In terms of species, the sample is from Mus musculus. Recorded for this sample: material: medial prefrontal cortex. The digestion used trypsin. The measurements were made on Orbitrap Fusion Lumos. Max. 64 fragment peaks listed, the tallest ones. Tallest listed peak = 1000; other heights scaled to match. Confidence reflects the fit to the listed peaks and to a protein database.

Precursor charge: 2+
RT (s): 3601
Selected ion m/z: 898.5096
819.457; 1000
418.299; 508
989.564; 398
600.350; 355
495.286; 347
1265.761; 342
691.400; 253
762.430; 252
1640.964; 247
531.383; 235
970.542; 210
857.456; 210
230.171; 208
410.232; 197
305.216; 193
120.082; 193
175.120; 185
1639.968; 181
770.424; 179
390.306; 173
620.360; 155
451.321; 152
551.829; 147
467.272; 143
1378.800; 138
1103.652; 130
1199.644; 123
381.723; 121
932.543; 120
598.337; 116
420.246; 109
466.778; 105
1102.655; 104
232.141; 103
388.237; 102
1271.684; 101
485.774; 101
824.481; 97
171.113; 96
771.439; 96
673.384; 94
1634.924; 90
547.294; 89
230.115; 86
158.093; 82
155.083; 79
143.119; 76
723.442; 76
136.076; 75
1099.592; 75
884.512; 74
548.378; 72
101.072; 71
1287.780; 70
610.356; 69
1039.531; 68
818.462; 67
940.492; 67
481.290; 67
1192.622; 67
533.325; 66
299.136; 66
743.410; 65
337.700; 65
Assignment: [TMTpro]-LWSLFQTLDVNR
Certainty: good, 90%
PTMs: a TMTpro tag on the N-terminus
Theoretical neutral mass: 1794.9953 Da
Fragment ions:
- 418.299: b1
- 691.400: b3
- 305.216: tag ion
- 120.082: F immonium
- 175.120: y1
- 390.306: a1
- 598.337: y5-18
- 388.237: y3
- 158.093: y1-17
- 101.072: Q immonium
- 1192.622: y10
Probable second peptide in the scan: [TMTpro]-DLSAAGIGLLAAATQSLSM[Oxidation]PASLGR [z=3] - y2 232.141, b2 533.325, y6 600.350, b3 620.360, b5 762.430, b6 819.457, b7 932.543, b8 989.564